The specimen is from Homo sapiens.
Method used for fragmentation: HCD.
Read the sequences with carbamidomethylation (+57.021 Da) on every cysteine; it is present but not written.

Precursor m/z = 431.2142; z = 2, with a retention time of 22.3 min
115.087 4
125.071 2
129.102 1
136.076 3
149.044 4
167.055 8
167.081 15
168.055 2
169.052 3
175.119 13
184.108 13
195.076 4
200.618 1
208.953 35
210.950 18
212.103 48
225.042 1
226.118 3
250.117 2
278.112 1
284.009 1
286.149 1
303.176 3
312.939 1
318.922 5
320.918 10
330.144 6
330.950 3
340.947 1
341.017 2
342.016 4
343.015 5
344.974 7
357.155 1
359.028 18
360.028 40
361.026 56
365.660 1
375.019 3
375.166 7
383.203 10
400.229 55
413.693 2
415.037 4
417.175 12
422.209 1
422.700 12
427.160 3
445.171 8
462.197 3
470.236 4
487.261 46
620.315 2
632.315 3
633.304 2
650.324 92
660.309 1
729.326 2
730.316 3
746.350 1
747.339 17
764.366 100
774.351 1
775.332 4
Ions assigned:
  175.119 y1 +R
  303.176 y2 +Q
  400.229 y3 +P
  487.261 y4 +S
  650.324 y5 +Y
  764.366 y6 +N
  212.103 b2 +PN
  375.166 b3 +Y
  462.197 b4 +S
  286.149 y2-NH3
  383.203 y3-NH3
  470.236 y4-NH3
  632.315 y5-H2O
  746.350 y6-H2O
  747.339 y6-NH3
  195.076 b2-NH3
  357.155 b3-H2O
  445.171 b4-NH3
  184.108 a2
  422.209 precursor-H2O++
  422.700 precursor-NH3++
  226.118 internal-PQ
  250.117 internal-NY-CO
  278.112 internal-NY
  136.076 Imm-Y
Match: PNYSPQR [99%]
Modified residues: none; Molecular formula: C37H56N12O12; Explained intensity: 60%; Source protein: Large proline-rich protein BAG6 (BAG6, P46379); Protein's organism: Homo sapiens